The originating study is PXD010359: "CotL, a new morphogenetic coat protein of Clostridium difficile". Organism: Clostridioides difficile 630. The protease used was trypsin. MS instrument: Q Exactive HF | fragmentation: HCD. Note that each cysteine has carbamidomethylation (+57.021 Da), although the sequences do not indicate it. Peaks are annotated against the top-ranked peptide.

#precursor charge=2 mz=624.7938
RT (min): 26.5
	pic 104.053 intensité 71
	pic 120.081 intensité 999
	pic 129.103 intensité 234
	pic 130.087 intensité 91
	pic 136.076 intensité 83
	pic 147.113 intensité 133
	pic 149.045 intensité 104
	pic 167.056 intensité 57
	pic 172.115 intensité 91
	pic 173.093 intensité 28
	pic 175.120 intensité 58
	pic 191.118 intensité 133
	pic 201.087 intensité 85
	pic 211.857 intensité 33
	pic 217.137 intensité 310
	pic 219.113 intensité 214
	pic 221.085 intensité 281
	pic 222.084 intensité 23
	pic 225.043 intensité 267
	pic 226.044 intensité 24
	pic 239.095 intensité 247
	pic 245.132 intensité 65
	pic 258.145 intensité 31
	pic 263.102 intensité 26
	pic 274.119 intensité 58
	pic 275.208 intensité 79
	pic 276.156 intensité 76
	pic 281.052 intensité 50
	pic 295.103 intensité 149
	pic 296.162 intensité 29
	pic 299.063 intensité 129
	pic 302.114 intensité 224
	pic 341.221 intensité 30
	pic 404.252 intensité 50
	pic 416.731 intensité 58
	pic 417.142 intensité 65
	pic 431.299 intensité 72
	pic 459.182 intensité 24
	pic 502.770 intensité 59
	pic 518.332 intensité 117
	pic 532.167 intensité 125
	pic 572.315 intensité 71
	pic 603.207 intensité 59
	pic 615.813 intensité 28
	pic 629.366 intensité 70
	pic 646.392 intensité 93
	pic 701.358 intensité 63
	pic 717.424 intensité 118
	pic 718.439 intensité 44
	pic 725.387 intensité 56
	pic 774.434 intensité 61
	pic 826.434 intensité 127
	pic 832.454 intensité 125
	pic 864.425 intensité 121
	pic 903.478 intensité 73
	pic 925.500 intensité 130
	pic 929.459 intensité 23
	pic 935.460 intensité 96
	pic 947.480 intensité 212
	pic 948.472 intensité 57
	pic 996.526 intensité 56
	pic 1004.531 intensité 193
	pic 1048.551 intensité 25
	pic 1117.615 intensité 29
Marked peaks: 147.113 [y1 +K], 275.208 [y2 +K], 431.299 [y4 +GV], 518.332 [y5 +S], 646.392 [y6 +Q], 717.424 [y7 +A], 832.454 [y8 +D], 416.731 [y8(2+)], 947.480 [y9 +D], 302.114 [b3 +GN(-nh3)F], 417.142 [b4 +D], 532.167 [b5 +D], 603.207 [b6 +A], 129.103 [y1-H2O], 130.087 [y1-NH3], 629.366 [y6-NH3], 929.459 [y9-H2O], 274.119 [a3], 120.081 [Imm-F]
Peptide matches: {"GN(-nh3)FDDAQSGVKK": "70%"}